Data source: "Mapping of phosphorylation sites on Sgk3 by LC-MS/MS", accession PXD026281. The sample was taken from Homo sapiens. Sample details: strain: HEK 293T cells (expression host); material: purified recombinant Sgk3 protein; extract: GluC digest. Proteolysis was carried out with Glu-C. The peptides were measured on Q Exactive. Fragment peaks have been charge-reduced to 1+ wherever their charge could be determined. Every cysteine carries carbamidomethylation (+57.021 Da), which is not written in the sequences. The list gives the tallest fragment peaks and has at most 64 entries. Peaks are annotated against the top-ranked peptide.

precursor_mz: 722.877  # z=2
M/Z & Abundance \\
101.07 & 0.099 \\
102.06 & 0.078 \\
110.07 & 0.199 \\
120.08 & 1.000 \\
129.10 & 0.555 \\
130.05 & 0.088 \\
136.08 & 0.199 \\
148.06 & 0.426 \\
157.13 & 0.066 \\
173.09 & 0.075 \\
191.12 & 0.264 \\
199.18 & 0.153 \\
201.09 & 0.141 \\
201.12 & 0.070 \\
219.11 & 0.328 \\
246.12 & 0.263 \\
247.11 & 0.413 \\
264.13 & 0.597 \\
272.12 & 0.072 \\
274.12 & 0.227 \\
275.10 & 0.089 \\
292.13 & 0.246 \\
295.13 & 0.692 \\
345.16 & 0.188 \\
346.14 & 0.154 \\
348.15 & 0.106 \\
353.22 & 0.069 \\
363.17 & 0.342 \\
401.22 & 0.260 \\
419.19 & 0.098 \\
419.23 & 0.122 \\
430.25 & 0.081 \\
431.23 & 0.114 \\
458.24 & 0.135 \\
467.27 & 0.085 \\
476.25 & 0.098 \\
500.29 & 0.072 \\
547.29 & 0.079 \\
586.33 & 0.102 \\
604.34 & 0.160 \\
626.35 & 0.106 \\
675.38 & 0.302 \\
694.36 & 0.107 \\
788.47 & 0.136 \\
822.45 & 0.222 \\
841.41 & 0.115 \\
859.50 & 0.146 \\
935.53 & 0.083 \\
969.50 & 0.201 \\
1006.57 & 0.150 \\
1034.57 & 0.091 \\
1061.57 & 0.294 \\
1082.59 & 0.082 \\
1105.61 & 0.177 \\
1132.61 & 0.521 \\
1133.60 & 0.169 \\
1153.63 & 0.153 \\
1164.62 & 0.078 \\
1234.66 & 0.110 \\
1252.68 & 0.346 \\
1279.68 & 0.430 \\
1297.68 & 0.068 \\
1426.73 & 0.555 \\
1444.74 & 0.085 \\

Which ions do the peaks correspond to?
y1	148.06
y2	295.13
y7	841.41
y8	969.50
y9	1082.59
y10	1153.63
b2	292.13
b3	363.17
b4	476.25
b5	604.34
b11	1297.68
y1-H2O	130.05
y3-H2O	348.15
b2-H2O	274.12
b2-NH3	275.10
b3-H2O	345.16
b3-NH3	346.14
b4-H2O	458.24
b5-H2O	586.33
b9-H2O	1061.57
b10-H2O	1132.61
b10-NH3	1133.60
b11-H2O	1279.68
a1	101.07
a2	264.13
precursor	1444.74
int. AE-CO	173.09
int. FA-CO	191.12
int. AE	201.09
int. FA	219.11
int. AEA	272.12
int. FAEA	419.19
imm E	102.06
imm F	120.08
imm Y	136.08

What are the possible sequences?
QYAIKKFAEAFE
Reliability: 99%
Other candidates: none close

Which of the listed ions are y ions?
y1, y2, y7, y8, y9 and y10.

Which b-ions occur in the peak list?
b2, b3, b4, b5 and b11.

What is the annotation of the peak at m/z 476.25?
The peak at m/z 476.25 comes from b4, that is, the first 4 residues (QYAI), charge 1+.

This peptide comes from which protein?
T-complex protein 1 subunit theta (CCT8, P50990), residues 435 to 446.